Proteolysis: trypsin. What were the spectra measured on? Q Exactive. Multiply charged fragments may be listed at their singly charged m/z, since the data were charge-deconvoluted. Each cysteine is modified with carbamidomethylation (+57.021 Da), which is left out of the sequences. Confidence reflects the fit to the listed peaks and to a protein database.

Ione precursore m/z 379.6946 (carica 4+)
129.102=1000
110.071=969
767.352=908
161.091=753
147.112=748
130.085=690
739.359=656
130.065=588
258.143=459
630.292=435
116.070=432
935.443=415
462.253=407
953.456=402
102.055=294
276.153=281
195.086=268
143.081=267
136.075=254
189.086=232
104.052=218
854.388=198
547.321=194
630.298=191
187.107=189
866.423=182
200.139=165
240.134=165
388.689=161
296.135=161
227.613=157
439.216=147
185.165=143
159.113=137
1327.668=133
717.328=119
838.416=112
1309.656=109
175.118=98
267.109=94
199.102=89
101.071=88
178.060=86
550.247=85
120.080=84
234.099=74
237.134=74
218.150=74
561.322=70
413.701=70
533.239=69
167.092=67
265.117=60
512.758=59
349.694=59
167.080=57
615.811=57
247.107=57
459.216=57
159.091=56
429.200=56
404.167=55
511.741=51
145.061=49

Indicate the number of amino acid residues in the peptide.
It contains 13 residues.

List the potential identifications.
TSPNRFDHVSVEK (high, 99%)

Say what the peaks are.
102.055 (imm(E)), 110.071 (imm(H)), 120.080 (imm(F)), 129.102 (y1-H2O), 130.085 (y1-NH3), 147.112 (y1), 161.091 (a2), 189.086 (b2), 258.143 (a3), 276.153 (y2), 349.694 (y6++), 462.253 (y4), 561.322 (y5), 615.811 (y10++), 630.298 (int PNRFD), 767.352 (int PNRFDH), 1309.656 (y11-H2O), 1327.668 (y11)

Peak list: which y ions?
y1, y2, y4, y5, y6, y10 and y11.